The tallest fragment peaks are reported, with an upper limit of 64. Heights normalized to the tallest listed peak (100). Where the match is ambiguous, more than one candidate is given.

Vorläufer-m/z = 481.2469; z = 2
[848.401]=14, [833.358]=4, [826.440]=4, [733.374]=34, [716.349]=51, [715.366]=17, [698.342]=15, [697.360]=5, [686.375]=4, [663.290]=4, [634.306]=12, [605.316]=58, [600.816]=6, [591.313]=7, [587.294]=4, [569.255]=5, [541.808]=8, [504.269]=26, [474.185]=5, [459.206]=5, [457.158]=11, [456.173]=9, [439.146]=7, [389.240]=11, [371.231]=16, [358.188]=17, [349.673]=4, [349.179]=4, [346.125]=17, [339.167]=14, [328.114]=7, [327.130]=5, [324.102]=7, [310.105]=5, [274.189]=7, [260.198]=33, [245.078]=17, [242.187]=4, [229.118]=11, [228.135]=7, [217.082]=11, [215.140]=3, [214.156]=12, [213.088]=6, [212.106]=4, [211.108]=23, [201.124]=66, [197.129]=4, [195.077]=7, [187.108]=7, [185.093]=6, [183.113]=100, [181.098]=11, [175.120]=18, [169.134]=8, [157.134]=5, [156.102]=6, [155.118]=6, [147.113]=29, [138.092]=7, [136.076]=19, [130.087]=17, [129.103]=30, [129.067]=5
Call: EVQTN[Deamidated]ELK - secure, 99%
Modifications: deamidation on N5 | Molecular formula: C40H68N10O17 | Error: +3.0 ppm | Intensity explained: 58% | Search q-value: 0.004 | Source protein: Band 4.1-like protein 2 (EPB41L2, O43491) | Organism: Homo sapiens | Order not fixed by the main ion series: E1-V2
Fragment matches:
[848.401]=14 (none), [833.358]=4 (none), [826.440]=4 (none), [733.374]=34 (y6), [716.349]=51 (y6-NH3), [715.366]=17 (y6-H2O), [698.342]=15 (none), [697.360]=5 (none), [686.375]=4 (none), [663.290]=4 (none), [634.306]=12 (none), [605.316]=58 (y5), [600.816]=6 (none), [591.313]=7 (none), [587.294]=4 (none), [569.255]=5 (none), [541.808]=8 (none), [504.269]=26 (y4), [474.185]=5 (QTN[Deamidated]E internal), [459.206]=5 (TN[Deamidated]EL internal), [457.158]=11 (none), [456.173]=9 (none), [439.146]=7 (none), [389.240]=11 (y3), [371.231]=16 (y3-H2O), [358.188]=17 (y6-H2O^2), [349.673]=4 (none), [349.179]=4 (none), [346.125]=17 (TN[Deamidated]E internal), [339.167]=14 (b3-H2O), [328.114]=7 (TN[Deamidated]E-H2O internal), [327.130]=5 (none), [324.102]=7 (none), [310.105]=5 (none), [274.189]=7 (none), [260.198]=33 (y2), [245.078]=17 (N[Deamidated]E internal), [242.187]=4 (y2-H2O), [229.118]=11 (b2), [228.135]=7 (VQ internal), [217.082]=11 (TN[Deamidated] internal), [215.140]=3 (none), [214.156]=12 (none), [213.088]=6 (none), [212.106]=4 (none), [211.108]=23 (b2-H2O), [201.124]=66 (a2), [197.129]=4 (none), [195.077]=7 (none), [187.108]=7 (none), [185.093]=6 (none), [183.113]=100 (none), [181.098]=11 (none), [175.120]=18 (none), [169.134]=8 (none), [157.134]=5 (none), [156.102]=6 (none), [155.118]=6 (none), [147.113]=29 (y1), [138.092]=7 (none), [136.076]=19 (none), [130.087]=17 (y1-NH3), [129.103]=30 (y1-H2O), [129.067]=5 (none)

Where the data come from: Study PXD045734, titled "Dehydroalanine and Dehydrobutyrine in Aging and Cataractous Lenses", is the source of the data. Sample from Homo sapiens. The sample: material: lens fiber cells; extract: urea-insoluble fraction. Enzymatic digestion was performed using trypsin. Instrument = Q Exactive; fragmentation = HCD.